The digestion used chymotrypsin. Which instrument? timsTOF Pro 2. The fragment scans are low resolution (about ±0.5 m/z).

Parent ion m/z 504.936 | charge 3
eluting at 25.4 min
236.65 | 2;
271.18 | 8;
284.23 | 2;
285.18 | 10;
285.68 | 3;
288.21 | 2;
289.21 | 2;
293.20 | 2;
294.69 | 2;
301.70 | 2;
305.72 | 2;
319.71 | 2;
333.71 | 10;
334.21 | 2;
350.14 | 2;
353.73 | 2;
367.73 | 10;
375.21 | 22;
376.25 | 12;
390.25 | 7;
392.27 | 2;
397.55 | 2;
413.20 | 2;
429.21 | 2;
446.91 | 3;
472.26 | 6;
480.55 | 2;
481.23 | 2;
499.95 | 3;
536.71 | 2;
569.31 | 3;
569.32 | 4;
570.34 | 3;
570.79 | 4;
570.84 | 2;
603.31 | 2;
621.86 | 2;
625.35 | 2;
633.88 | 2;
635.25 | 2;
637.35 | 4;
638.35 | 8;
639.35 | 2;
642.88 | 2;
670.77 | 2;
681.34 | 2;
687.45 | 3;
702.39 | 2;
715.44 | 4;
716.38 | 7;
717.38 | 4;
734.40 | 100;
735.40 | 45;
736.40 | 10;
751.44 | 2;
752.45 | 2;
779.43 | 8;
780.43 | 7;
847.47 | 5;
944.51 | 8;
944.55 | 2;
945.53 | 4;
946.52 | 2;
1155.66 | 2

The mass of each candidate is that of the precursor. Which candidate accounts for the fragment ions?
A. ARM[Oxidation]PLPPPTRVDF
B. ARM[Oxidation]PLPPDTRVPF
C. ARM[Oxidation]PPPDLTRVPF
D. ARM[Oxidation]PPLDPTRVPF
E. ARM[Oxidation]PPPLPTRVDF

E; ARM[Oxidation]PPPLPTRVDF. Tally of matched b and y ions: 12 for A, 11 for B, 11 for C, 10 for D and 16 for E.

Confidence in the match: 99%
Peaks accounted for: b5^2+ (285.18); b6^2+ (333.71); y6^2+ (367.73); b3 (375.21); b7^2+ (390.25); b4 (472.26); b5 (569.32); y5 (637.35); y6-18 (716.38); y6 (734.40); y6 M+1 (735.40); b7 (779.43); y7 (847.47); y8 (944.51)